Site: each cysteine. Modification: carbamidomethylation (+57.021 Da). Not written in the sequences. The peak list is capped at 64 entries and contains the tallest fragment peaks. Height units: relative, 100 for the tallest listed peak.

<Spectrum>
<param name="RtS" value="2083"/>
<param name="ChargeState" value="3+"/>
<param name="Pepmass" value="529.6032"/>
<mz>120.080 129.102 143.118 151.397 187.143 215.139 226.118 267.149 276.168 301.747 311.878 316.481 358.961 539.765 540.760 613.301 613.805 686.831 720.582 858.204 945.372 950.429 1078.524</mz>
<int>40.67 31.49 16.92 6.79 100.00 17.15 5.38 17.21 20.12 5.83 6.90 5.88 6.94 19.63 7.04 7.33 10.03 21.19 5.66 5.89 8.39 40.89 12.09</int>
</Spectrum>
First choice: TIFFKD(-h2o)DGNYKTR (0.20); alternatively TIFFKDD(-h2o)GNYKTR (0.15)
The fragments leave the site open.
Interpreted peaks for the first candidate:
a2 187.14
y8 950.43
imm(F) 120.08
y11^2 686.83
y2 276.17
y9^2 539.77
b2 215.14
y9 1078.52
y10^2+i 613.81
y10^2 613.30
KD(-h2o) internal 226.12

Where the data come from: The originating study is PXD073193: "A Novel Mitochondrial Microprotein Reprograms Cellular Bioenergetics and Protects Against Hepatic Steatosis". The sample was obtained from Homo sapiens. Immunoprecipitated proteins from gel bands, reduced, alkylated, in-gel trypsin digestion; nanoLC C18 73-min gradient; Orbitrap Exploris 480 with FAIMS (CV -45/-65), data-dependent acquisition. Digestion of the proteins employed trypsin. The spectra come from Orbitrap Exploris 480, and fragmentation was by HCD.